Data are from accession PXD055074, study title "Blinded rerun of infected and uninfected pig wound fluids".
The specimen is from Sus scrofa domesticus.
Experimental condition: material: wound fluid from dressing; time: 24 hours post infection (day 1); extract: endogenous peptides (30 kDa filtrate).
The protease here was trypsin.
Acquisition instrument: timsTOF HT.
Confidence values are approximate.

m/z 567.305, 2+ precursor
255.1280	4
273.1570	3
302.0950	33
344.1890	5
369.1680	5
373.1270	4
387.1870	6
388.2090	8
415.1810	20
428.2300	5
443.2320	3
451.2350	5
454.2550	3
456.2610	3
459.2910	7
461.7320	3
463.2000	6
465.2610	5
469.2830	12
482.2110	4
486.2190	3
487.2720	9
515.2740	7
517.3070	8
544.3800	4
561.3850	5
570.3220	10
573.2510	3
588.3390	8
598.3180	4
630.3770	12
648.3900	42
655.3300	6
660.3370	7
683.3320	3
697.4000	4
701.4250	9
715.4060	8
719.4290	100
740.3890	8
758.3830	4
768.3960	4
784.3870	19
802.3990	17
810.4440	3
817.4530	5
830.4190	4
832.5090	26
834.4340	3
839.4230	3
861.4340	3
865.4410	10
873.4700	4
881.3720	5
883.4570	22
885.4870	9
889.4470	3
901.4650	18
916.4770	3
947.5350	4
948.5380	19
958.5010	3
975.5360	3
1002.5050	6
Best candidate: ADDLASKTVTL
Probability correct: 99%
Modifications: none | Theoretical neutral mass: 1132.5976 Da | Explained intensity: 59% | Cleavages seen: 8 of 10 | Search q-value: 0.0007 | Observed mass: 1132.595 Da | Termini: one end was not made by the enzyme
Fragment ions:
m/z 719.4290: y7
m/z 648.3900: y6
m/z 302.0950: b3
m/z 832.5090: y8
m/z 883.4570: b9-H2O
m/z 415.1810: b4
m/z 784.3870: b8-H2O
m/z 901.4650: b9
m/z 802.3990: b8
m/z 630.3770: y6-H2O
m/z 701.4250: y7-H2O
m/z 387.1870: a4
m/z 1002.5050: b10
m/z 451.2350: b9++
m/z 465.2610: y9-H2O++
m/z 873.4700: a9
m/z 947.5350: y9
m/z 486.2190: b5
m/z 683.3320: b7-H2O
m/z 573.2510: b6